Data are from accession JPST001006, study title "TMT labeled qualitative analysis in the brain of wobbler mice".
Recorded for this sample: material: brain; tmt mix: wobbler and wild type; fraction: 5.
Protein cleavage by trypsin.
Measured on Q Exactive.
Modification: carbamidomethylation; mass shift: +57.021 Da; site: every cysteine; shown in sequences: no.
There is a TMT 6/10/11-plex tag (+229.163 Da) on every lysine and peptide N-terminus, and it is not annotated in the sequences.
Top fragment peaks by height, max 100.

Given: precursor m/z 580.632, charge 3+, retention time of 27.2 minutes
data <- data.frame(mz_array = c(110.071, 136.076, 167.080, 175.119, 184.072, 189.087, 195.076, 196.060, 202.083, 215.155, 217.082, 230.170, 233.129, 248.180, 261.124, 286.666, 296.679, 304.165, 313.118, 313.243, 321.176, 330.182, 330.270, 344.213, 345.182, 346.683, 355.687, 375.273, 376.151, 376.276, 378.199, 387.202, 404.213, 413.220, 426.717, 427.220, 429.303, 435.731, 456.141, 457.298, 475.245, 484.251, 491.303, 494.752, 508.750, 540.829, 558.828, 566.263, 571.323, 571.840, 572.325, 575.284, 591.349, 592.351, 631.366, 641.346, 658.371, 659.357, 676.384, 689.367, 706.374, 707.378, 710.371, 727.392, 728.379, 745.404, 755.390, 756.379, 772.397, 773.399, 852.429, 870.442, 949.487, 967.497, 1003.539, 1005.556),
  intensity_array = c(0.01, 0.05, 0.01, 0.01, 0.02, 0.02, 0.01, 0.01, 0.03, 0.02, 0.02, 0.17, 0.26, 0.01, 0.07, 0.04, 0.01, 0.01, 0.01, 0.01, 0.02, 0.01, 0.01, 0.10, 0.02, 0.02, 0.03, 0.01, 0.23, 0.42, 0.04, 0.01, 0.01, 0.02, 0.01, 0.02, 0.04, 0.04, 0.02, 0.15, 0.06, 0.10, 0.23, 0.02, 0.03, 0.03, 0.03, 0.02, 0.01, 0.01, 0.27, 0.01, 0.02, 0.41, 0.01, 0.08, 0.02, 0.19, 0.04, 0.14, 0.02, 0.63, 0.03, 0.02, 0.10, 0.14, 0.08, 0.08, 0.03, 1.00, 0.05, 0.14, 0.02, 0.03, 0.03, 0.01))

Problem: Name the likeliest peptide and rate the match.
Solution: NIDSNPYDTDK 99%

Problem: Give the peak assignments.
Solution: b5 773.399, y4 707.378, y1 376.276, y3 592.351, b3 572.325, int PY-28 233.129, int PYD 376.151, y2 491.303, b4 659.357, tag ion 230.170, b2 457.298, y4-18 689.367, precursor^2+ 870.442, a5 745.404, b1 344.213, y6^2+ 484.251, b5-18 755.390, b5-17 756.379, b4-18 641.346, int PY 261.124, y6-18^2+ 475.245, immonium Y 136.076, a2 429.303, y6 967.497, int SN 202.083, y6-18 949.487, int DT 217.082, int DT-28 189.087, int SN-18 184.072, a4 631.366, y5-18^2+ 426.717, y3^2+ 296.679

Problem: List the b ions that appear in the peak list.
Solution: b1, b2, b3, b4 and b5.

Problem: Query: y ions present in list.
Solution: y1, y2, y3, y4 and y6.

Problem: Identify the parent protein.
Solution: Vesicle-fusing ATPase (Nsf, P46460), residues 106 to 116.

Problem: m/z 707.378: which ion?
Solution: At m/z 707.378: y4, corresponding to the last 4 residues (DTDK), charge 1+.